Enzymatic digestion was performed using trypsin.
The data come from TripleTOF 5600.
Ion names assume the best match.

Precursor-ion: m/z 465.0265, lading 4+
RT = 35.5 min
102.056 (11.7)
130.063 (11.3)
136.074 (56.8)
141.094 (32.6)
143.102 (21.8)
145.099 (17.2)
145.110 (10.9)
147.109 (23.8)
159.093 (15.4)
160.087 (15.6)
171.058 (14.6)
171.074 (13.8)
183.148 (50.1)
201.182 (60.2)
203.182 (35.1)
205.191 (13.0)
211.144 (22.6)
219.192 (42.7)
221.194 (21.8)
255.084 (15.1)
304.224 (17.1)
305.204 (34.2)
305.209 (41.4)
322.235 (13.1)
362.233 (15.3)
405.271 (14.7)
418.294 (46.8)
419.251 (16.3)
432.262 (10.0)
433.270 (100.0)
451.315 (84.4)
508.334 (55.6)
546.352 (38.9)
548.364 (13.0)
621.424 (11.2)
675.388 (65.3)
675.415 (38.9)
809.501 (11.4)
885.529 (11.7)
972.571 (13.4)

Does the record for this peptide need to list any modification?
The answer is yes: an iTRAQ 8-plex tag on the N-terminus and an iTRAQ 8-plex tag on K11.

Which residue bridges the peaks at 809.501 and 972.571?
The two peaks differ by 163.070; this matches tyrosine (Y), residue mass 163.063.

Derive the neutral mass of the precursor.
The calculation (m/z − 1.00728) × 4 returns 1856.077 Da.

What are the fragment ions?
451.315 y1 | 508.334 y2 | 621.424 y3 | 809.501 y5 | 972.571 y6 | 433.270 b1 | 546.352 b2 | 675.388 b3 | 885.529 b5 | 405.271 a1 | 136.074 immonium Y | 305.209 tag ion

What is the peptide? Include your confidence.
[+304.2054]-QLEPIYTSLGK[+304.2054]
How sure: 0.99

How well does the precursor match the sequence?
Calculation gives m/z 465.0290, hence an error of -5.4 ppm.